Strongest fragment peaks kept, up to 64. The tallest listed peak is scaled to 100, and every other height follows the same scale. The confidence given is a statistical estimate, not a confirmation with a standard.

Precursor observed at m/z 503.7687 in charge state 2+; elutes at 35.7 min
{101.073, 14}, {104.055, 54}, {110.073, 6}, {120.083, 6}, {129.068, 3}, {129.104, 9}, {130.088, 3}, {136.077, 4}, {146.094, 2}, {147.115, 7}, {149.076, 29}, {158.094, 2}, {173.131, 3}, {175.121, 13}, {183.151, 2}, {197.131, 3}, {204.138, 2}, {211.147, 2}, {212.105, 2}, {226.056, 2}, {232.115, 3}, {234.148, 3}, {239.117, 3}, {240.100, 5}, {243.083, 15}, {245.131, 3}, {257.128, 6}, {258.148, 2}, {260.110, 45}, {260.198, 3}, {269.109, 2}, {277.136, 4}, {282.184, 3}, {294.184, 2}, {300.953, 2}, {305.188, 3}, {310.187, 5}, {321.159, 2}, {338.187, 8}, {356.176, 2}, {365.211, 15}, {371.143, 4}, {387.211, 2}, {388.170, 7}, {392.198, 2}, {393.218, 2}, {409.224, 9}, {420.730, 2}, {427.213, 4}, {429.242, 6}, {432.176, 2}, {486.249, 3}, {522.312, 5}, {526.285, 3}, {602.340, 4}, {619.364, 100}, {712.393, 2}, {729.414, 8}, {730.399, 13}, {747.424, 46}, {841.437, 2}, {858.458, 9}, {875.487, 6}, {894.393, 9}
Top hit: MQQPLAYR [99%]
Modifications: none
Elemental formula: C44H71N13O12S
Error: +16.1 ppm
Share of listed intensity explained: 69%
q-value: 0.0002
Observed mass: 1005.523 Da
Residues whose order the peaks leave open: none
Fragment assignments:
  101.07 Q immonium
  104.06 M immonium
  136.08 Y immonium
  158.09 y1-NH3
  175.12 y1
  183.15 int PL-CO
  211.15 int PL
  232.12 a2
  243.08 b2-NH3
  257.13 int QQ
  260.11 b2
  282.18 int PLA
  310.19 y5++
  321.16 y2-NH3
  338.19 y2
  371.14 b3-NH3
  388.17 b3
  392.20 y3-NH3
  409.22 y3
  522.31 y4
  602.34 y5-NH3
  619.36 y5
  730.40 y6-NH3
  747.42 y6
  858.46 y7-NH3
  875.49 y7

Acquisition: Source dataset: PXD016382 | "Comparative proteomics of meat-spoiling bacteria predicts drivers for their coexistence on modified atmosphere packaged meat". The sample: material: bacterial cells; medium: meat simulation medium; time: exponential growth phase. Digestion enzyme: trypsin. Mass spectrometer: Q Exactive HF-X. Fragmentation method: HCD.